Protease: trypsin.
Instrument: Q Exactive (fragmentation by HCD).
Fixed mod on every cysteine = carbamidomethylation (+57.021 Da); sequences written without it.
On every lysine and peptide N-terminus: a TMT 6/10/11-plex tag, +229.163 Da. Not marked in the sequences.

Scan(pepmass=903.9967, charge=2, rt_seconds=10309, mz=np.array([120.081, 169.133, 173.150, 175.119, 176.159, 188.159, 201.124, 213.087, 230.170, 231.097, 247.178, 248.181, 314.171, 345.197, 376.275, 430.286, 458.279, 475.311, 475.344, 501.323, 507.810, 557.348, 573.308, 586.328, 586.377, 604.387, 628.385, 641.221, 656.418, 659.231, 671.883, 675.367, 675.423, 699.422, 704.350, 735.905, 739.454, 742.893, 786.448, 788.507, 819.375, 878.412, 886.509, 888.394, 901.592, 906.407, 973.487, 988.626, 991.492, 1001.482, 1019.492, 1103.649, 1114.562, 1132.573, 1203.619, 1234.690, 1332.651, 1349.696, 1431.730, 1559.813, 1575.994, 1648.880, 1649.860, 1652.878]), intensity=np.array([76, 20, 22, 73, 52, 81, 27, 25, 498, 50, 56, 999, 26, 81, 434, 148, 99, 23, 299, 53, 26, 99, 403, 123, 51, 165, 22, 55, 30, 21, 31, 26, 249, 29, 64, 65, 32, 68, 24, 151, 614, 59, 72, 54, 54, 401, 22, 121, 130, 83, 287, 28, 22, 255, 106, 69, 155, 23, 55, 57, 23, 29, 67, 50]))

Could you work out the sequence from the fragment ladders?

Precursor at m/z 903.9967 and 2+, hence neutral mass 1805.979 Da.

Reading the y ions from the C-terminus, with water plus a proton (19.018) as the start:
y1 376.275: +357.257 = K(+229.16)
y2 475.344: +99.069 = V
y3 604.387: +129.043 = E
y4 675.423: +71.036 = A
y5 788.507: +113.084 = L/I
y6 901.592: +113.085 = L/I
y7 988.626: +87.034 = S
y8 1103.649: +115.023 = D
y9 1234.690: +131.041 = M
Step from the last y ion to MH+: 572.30 = a gap, left open

b ions in order from the N-terminus, measured from a proton (1.007):
b1 345.197: +344.190 = maybe D, after taking off the terminal +229.16
b2 458.279: +113.082 = L/I
b3 573.308: +115.029 = D
b4 704.350: +131.042 = M
b5 819.375: +115.025 = D
b6 906.407: +87.032 = S
b7 1019.492: +113.085 = L/I
b8 1132.573: +113.081 = L/I
b9 1203.619: +71.046 = A
b10 1332.651: +129.032 = E
b11 1431.730: +99.079 = V
Remainder from the last b ion to MH+ minus water: 357.25 = K(+229.16)

Together the steps give <344.190>LDMDSLLAEVK, with each open stretch written as its mass. Mass does not tell L from I, so L stands for either.

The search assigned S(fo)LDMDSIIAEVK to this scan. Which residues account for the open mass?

344.190: (tmt)-S(fo), 344.190 by calculation
The whole peptide comes to 1805.985 Da, against 1805.979 measured.

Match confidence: 0.90
Matched peaks:
- internal SI, 201.12
- whole tag, 230.17
- internal IAE, 314.17
- b1, 345.20
- y1, 376.28
- a2, 430.29
- b2, 458.28
- y2, 475.34
- b3, 573.31
- y3-H2O, 586.38
- y3, 604.39
- y10²⁺, 675.37
- y4, 675.42
- b4, 704.35
- y5, 788.51
- b5, 819.38
- a6, 878.41
- b6-H2O, 888.39
- y6, 901.59
- b6, 906.41
- y7, 988.63
- a7, 991.49
- b7-H2O, 1001.48
- b7, 1019.49
- y8, 1103.65
- b8-H2O, 1114.56
- b8, 1132.57
- b9, 1203.62
- y9, 1234.69
- b10, 1332.65
- b11, 1431.73